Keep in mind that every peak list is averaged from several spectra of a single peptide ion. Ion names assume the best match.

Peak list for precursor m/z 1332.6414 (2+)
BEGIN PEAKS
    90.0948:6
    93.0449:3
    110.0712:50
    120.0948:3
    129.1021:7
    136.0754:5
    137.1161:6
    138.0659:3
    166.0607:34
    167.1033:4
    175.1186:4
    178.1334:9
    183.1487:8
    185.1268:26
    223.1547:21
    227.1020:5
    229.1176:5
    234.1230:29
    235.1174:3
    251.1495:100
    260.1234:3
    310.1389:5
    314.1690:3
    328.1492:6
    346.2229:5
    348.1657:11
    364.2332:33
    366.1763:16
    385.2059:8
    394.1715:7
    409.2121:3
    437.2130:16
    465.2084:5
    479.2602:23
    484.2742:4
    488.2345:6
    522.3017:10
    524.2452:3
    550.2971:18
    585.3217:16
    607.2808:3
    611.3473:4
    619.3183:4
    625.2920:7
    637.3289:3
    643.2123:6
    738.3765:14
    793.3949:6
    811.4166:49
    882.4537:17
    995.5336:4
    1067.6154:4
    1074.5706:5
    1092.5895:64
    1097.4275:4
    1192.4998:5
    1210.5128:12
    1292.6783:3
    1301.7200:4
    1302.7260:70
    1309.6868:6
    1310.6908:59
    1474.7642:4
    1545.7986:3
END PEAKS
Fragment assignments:
110.0712,imm H
223.1547,a2
251.1495,b2
310.1389,internal PET-18
328.1492,internal PET
346.2229,b3-18
364.2332,b3
366.1763,internal HLD
437.2130,internal HLDA
479.2602,b4
522.3017,a5
550.2971,b5
619.3183,b6-18
637.3289,b6
Putative peptide: IHLDASM[+57.0215]SC[+57.0215]AGDPIPLAPETVAER[+57.0215] [very low, 30%] / IHLDASMSC[+57.0215]AGDPIPLAPE[+57.0215]TVAER[+57.0215] [very low, 15%] / IHLDASMSC[+57.0215]AGDPIPLAPETVAE[+57.0215]R[+57.0215] [very low, 15%]

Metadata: Species of origin: Escherichia coli. The spectra were recorded with HCD fragmentation.